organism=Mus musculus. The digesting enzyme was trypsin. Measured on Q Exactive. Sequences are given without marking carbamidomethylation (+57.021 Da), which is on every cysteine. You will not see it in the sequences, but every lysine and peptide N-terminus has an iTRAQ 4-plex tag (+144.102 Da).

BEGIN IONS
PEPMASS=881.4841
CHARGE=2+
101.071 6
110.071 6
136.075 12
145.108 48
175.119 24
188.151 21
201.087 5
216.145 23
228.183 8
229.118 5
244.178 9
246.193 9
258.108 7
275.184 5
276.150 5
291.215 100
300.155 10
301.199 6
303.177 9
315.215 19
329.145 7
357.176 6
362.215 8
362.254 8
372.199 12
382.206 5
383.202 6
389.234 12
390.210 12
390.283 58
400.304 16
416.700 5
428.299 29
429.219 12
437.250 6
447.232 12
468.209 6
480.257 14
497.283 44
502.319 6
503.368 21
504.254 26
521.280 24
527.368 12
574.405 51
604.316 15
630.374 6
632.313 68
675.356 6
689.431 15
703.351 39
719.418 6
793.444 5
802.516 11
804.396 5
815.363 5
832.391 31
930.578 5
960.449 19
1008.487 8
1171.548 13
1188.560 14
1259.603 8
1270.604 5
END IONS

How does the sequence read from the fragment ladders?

With m/z 881.4841 and charge 2+, the precursor has a neutral mass of 1760.954 Da.

The y series is read from the C-terminus and starts from water plus a proton (19.018):
y1 291.215: +272.197 = K(+144.10)
y2 390.283: +99.068 = V
y3 503.368: +113.085 = L/I
y4 574.405: +71.037 = A
y5 689.431: +115.026 = D
y6 802.516: +113.085 = L/I
y7 930.578: +128.062 = Q
Subtract the last y ion from the whole peptide (MH+): 831.38 = a gap (residues unknown)

b ions, from the N-terminus, starting at a proton (1.007):
b1 216.145: +215.138 = A with the terminal +144.10
b2 303.177: +87.032 = S
b3 390.210: +87.033 = S
b4 447.232: +57.022 = G
b5 504.254: +57.022 = G
b6 632.313: +128.059 = Q
b7 703.351: +71.038 = A
b8 832.391: +129.040 = E
b9 960.449: +128.058 = Q
b11 1188.560: +228.111 = a gap that fits D + L/I, or E + V, or M + P (order open)
b12 1259.603: +71.043 = A
Last b -> MH+ - H2O (whole peptide): 484.35 = a gap (residues unknown)

The spectrum matches ASSGGQAEQLDALVK, whose calculated mass is 1760.951 Da. Caveat: nothing in these steps tells L from I.

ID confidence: 0.99
Identified fragments: y1 +K (291.215) | y2 +V (390.283) | y3 +L (503.368) | y4 +A (574.405) | y5 +D (689.431) | y6 +L (802.516) | y7 +Q (930.578) | b1 +A (216.145) | b2 +S (303.177) | b3 +S (390.210) | b4 +G (447.232) | b5 +G (504.254) | b6 +Q (632.313) | b7 +A (703.351) | b8 +E (832.391) | b9 +Q (960.449) | b11 +LD (1188.560) | b12 +A (1259.603) | b3-H2O (372.199) | b4-H2O (429.219) | b8-NH3 (815.363) | a1 (188.151) | a2 (275.184) | a3 (362.215) | a6 (604.316) | a7 (675.356) | a8 (804.396) | internal-AE (201.087) | internal-LD (229.118) | internal-EQ (258.108) | internal-LDA (300.155) | internal-QAE (329.145) | internal-QLD (357.176) | immonium Q (101.071) | tag ion (145.108)